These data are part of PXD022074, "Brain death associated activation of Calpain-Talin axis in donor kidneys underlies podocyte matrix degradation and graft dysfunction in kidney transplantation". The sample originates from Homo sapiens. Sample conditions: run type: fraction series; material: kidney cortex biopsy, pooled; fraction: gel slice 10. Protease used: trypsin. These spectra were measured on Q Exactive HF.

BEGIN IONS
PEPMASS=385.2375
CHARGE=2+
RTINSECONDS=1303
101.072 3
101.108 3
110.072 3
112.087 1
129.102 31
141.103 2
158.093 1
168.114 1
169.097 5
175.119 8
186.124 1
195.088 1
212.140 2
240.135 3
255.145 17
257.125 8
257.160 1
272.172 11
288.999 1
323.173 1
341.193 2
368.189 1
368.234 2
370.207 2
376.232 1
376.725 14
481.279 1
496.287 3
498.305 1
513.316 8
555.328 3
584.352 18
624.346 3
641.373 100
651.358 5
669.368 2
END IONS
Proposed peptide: KGAQLPR
Probability correct: 0.99
Modified residues: none; Chemical formula: C33H60N12O9; Protein match: Phosphoenolpyruvate carboxykinase [GTP], mitochondrial (PCK2, Q16822); Neutral mass: 768.460 Da; Order not shown by the fragments: Q4-L5
Marked peaks:
m/z 175.119: y1 +R
m/z 272.172: y2 +P
m/z 513.316: y4 +QL
m/z 584.352: y5 +A
m/z 641.373: y6 +G
m/z 186.124: b2 +KG
m/z 257.160: b3 +A
m/z 498.305: b5 +QL
m/z 158.093: y1-NH3
m/z 255.145: y2-NH3
m/z 368.234: y3-NH3
m/z 496.287: y4-NH3
m/z 624.346: y6-NH3
m/z 168.114: b2-H2O
m/z 169.097: b2-NH3
m/z 240.135: b3-NH3
m/z 368.189: b4-NH3
m/z 481.279: b5-NH3
m/z 101.108: a1
m/z 376.232: parent-H2O 2+
m/z 376.725: parent-NH3 2+
m/z 257.125: int GAQ
m/z 370.207: int GAQL
m/z 101.072: imm(Q)
m/z 112.087: imm(R-NH3)